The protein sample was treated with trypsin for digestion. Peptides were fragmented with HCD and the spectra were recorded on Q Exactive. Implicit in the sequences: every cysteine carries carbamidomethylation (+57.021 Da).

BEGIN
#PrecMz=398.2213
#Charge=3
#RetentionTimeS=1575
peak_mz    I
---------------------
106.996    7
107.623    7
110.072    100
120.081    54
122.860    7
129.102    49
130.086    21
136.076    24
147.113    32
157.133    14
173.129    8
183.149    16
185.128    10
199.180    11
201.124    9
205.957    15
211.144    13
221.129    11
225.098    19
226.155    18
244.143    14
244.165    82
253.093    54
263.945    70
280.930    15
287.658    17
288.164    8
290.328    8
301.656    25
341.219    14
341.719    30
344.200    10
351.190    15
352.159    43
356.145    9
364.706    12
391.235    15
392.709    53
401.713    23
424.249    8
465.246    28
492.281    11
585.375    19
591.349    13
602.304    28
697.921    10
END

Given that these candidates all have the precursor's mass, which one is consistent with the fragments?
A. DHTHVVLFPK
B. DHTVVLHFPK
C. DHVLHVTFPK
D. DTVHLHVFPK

C

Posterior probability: 99%
Assigned peaks:
147.113,y1 +K
244.165,y2 +P
391.235,y3 +F
492.281,y4 +T
591.349,y5 +V
364.706,y6^2 +H
253.093,b2 +DH
352.159,b3 +V
465.246,b4 +L
602.304,b5 +H
301.656,b5^2
351.190,b6^2 +V
401.713,b7^2 +T
129.102,y1-H2O
130.086,y1-NH3
226.155,y2-H2O
392.709,b7-H2O^2
225.098,a2
173.129,internal VT-CO
201.124,internal VT
110.072,imm(H)
120.081,imm(F)